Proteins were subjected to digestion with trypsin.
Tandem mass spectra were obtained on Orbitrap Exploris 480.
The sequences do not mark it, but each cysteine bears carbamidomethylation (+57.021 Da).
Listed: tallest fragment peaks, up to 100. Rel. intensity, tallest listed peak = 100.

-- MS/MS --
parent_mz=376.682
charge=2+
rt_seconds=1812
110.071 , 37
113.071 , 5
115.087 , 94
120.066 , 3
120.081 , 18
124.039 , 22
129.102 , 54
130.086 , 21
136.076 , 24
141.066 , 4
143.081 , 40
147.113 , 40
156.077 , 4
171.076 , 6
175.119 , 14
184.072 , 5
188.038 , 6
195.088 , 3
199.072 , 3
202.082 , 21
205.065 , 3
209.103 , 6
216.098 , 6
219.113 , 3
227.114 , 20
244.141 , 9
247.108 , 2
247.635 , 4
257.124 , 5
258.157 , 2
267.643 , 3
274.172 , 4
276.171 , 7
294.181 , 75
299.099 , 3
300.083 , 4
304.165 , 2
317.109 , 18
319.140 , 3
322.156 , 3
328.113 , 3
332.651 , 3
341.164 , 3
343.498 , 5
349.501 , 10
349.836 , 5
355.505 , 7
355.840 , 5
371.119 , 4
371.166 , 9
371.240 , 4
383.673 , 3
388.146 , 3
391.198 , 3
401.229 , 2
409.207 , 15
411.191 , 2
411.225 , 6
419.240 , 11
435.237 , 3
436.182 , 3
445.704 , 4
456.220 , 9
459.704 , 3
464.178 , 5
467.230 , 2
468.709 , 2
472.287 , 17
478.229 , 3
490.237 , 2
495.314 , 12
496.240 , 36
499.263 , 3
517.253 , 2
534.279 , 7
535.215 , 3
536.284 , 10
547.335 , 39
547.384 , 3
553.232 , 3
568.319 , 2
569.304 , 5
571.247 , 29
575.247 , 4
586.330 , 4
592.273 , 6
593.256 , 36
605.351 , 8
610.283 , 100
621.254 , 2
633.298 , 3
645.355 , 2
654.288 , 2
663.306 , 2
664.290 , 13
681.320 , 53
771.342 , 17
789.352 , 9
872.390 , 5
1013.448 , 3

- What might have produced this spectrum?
  AANSDFK
Conf.: 99%

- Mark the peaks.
  115.087 (a2), 120.081 (imm F), 129.102 (y1-18), 130.086 (y1-17), 143.081 (b2), 147.113 (y1), 184.072 (int(NS-18)), 202.082 (int(NS)), 257.124 (b3), 276.171 (y2-18), 294.181 (y2), 299.099 (int(NSD-18)), 317.109 (int(NSD)), 332.651 (y6-17^2), 341.164 (y6^2), 388.146 (int(ANSD)), 391.198 (y3-18), 409.207 (y3), 464.178 (int(NSDF)), 478.229 (y4-18), 496.240 (y4), 592.273 (y5-18), 593.256 (y5-17), 610.283 (y5), 663.306 (y6-18), 664.290 (y6-17), 681.320 (y6)

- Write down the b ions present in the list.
  b2 and b3.